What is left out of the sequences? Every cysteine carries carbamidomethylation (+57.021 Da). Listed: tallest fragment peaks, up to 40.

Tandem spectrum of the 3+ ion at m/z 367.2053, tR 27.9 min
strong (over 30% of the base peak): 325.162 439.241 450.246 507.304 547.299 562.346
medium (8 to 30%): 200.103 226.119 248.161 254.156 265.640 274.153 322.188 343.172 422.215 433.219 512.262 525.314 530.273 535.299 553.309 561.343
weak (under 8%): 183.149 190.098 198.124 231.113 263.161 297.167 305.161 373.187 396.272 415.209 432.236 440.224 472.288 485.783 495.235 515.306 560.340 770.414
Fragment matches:
mz,ion
198.124,internal-PQ-CO
226.119,internal-PQ
265.640,y4-NH3++
274.153,y4++
305.161,y2-NH3
322.188,y2
325.162,b3-H2O
343.172,b3
373.187,internal-PQF
422.215,b4-H2O
432.236,y3-H2O
433.219,y3-NH3
440.224,b4
450.246,y3
485.783,y8++
525.314,a5
530.273,y4-NH3
535.299,b5-H2O
547.299,y4
553.309,b5
Matches:
  EGRPIPQFR [0.99]
Theoretical neutral mass: 1098.5934 Da | Share of listed intensity explained: 66% | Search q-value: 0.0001 | Protein: Autophagy-related protein 6 (CTHT_0054680, G0SBT1) | Position in protein: 220-228 | Organism: Chaetomium thermophilum | Observed mass: 1098.594 Da

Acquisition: Sample origin: Thermochaetoides thermophila. Conditions of this sample: material: purified mitochondrial complex I. Digestion protease: trypsin. The peptide ions were fragmented by HCD; the mass spectrometer was Orbitrap Fusion Lumos.